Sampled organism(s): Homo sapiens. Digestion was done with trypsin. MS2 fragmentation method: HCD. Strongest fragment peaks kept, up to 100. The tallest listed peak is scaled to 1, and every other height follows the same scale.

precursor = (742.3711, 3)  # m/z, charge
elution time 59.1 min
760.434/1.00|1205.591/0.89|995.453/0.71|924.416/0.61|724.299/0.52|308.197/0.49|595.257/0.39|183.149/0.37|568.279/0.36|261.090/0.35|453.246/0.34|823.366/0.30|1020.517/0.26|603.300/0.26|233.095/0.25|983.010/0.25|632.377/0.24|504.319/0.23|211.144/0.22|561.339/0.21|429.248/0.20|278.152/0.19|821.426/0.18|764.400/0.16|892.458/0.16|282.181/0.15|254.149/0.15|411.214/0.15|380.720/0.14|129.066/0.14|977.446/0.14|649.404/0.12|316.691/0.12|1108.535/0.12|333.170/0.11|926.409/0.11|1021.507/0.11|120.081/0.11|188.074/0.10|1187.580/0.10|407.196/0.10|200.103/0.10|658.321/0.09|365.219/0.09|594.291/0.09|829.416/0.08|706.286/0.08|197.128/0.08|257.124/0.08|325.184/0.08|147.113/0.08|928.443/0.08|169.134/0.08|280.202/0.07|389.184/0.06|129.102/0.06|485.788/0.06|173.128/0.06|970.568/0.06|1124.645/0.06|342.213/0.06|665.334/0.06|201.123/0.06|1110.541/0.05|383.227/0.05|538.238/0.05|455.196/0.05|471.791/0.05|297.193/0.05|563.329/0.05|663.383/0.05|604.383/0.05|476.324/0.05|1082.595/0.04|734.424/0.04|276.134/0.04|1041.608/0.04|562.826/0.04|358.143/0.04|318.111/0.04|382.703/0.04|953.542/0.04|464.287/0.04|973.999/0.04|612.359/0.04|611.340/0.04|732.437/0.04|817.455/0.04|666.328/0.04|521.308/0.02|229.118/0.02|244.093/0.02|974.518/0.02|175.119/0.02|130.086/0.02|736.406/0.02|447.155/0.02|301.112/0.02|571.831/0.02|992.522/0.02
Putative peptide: MEPPLPVGAQPLATVEGMEMK
Match confidence: 0.99
Elemental formula: C97H161N23O30S3 | Precursor error: -1.2 ppm | Backbone bonds with an ion: 19 of 20 | Measured neutral mass: 2224.091 Da
Interpreted peaks: 1205.591 -> y11; 995.453 -> y9; 924.416 -> y8; 724.299 -> y6; 308.197 -> PPL internal; 595.257 -> y5; 183.149 -> PL-CO internal; 568.279 -> b5; 261.090 -> b2; 453.246 -> PVGAQ internal; 823.366 -> y7; 1020.517 -> b10; 603.300 -> y11^2; 233.095 -> a2; 983.010 -> y19^2; 504.319 -> PPLPV internal; 211.144 -> PL internal; 561.339 -> PPLPVG internal; 278.152 -> y2; 821.426 -> b8; 764.400 -> b7; 892.458 -> b9; 282.181 -> PLA internal; 254.149 -> PVG internal; 129.066 -> GA internal; 977.446 -> y9-H2O; 1108.535 -> y10; 1187.580 -> y11-H2O; 407.196 -> y3; 200.103 -> AQ internal; 658.321 -> y12-H2O^2; 594.291 -> y11-H2O^2; 829.416 -> y16^2; 706.286 -> y6-H2O; 197.128 -> PV internal; 257.124 -> GAQ internal; 147.113 -> y1; 169.134 -> PV-CO internal; 389.184 -> y3-H2O; 129.102 -> y1-H2O; 173.128 -> TV-CO internal; 665.334 -> b6; 201.123 -> TV internal; 383.227 -> PLAT internal; 538.238 -> y4; 455.196 -> b4; 358.143 -> b3; 318.111 -> EGM internal; 464.287 -> PLPVG internal; 973.999 -> y19-H2O^2; 611.340 -> PLATVE internal; 229.118 -> VE internal; 130.086 -> y1-NH3; 736.406 -> a7; 447.155 -> EGME internal; 992.522 -> a10